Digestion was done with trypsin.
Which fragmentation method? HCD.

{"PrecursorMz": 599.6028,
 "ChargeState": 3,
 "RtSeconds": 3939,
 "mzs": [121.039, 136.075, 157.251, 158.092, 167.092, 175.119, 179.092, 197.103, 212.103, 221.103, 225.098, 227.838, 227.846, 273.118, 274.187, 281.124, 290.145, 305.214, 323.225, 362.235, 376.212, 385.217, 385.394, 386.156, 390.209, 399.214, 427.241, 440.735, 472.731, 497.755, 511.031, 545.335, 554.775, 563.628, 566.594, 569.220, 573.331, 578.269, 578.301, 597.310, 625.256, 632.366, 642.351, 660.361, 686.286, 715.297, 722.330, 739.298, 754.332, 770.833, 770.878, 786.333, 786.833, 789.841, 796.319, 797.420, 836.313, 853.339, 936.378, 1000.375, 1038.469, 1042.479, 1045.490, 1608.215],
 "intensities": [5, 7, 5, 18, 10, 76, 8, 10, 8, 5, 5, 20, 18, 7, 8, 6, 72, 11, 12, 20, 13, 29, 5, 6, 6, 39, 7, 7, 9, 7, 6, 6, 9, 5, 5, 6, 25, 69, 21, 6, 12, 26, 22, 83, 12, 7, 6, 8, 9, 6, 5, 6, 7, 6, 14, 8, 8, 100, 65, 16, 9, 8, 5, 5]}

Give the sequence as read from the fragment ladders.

The precursor m/z of 599.6028 at charge 3+ translates to a neutral mass of 1795.787 Da.

With water plus a proton (19.018) as the starting point, the y ladder from the C-terminus reads:
y1 175.119: +156.101 = R
y2 290.145: +115.026 = D
y? 625.256: +335.111 = unidentified residues
y? 739.298: +114.042 = N
y? 796.319: +57.021 = G
y? 853.339: +57.020 = G
y? 1000.375: +147.036 = M(+15.99)
Remaining mass between the last y ion and MH+: 796.42 = unidentified residues

b ions: N-terminus first, starting mass one proton (1.007):
b1 362.235: +361.228 = G with the terminal +304.21
b? 573.331: +211.096 = possibly N + P
b? 660.361: +87.030 = S
b? 797.420: +137.059 = H

Sequence with mass gaps: (+304.21)-G<211.096>SHM(+15.99)GGN<335.111>DR.

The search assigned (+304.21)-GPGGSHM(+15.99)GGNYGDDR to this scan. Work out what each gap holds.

The gap of 211.096 is PGG, calculated 211.096.
The gap of 335.111 is YGD, calculated 335.112.
The peptide's calculated mass is 1795.787 Da.

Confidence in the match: very strong
Assignments:
136.075 imm Y
158.092 y1-NH3+
175.119 y1+
197.103 internal SH-CO
212.103 internal PGG
225.098 internal SH
273.118 y2-NH3+
290.145 y2+
305.214 tag ion
362.235 b1+
390.209 b6-H2O++
399.214 b6++
472.731 b7++
545.335 a4+
569.220 y10++
573.331 b4+
578.269 p-CH4SO+++
625.256 y5+
632.366 a5+
642.351 b5-H2O+
660.361 b5+
739.298 y6+
754.332 b13++
796.319 y7+
797.420 b6+
836.313 y8-NH3+
853.339 y8+
936.378 y9-CH4SO+
1000.375 y9+